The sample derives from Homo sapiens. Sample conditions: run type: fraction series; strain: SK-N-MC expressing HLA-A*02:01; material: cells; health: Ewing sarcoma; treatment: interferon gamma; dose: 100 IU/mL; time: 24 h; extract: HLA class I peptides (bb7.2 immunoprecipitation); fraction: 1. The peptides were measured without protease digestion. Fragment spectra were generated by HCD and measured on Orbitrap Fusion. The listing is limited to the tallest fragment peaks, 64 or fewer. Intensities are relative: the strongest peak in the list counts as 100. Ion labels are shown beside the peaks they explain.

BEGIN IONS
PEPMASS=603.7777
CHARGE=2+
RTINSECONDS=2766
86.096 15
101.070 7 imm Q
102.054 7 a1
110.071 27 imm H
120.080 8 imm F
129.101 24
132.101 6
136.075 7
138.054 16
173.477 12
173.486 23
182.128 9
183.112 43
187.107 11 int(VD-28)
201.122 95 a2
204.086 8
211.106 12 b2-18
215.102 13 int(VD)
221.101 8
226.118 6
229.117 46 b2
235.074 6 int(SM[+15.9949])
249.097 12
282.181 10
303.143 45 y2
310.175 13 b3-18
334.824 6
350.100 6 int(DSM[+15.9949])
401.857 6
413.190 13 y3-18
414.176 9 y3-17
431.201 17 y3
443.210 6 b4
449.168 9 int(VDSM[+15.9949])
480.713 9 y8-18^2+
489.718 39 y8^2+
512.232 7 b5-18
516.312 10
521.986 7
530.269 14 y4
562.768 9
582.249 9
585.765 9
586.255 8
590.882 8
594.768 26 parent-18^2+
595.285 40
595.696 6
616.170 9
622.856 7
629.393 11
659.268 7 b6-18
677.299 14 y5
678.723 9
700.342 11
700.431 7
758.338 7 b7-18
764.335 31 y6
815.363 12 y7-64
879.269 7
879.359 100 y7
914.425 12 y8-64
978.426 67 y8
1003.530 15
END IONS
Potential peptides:
1. EVVDSM[+15.9949]VQHF	firm, 99%
PTMs: oxidation on M6
Chemical formula: C52H79N13O18S
Precursor error: +1.8 ppm
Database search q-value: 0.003
Source protein: Protein argonaute-3 (AGO3, Q9H9G7)
Residues whose order the peaks leave open: E1-V2, H9-F10